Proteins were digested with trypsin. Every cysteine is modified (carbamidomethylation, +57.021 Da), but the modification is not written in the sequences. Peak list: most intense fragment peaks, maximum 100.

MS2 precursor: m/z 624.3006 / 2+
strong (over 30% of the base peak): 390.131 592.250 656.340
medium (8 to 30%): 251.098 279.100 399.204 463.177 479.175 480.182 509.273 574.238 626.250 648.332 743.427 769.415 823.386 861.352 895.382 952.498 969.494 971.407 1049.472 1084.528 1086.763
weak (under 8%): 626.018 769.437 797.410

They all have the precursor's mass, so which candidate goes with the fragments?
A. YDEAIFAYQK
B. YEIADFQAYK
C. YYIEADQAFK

A, namely YDEAIFAYQK. Ion matches (b and y): 8 for A, 4 for B and 1 for C.

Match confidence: 99%
Marked peaks: 251.10 a2; 279.10 b2; 390.13 b3-H2O; 479.18 b4; 509.27 y4; 592.25 b5; 656.34 y5; 769.42 y6; 969.49 y8; 1084.53 y9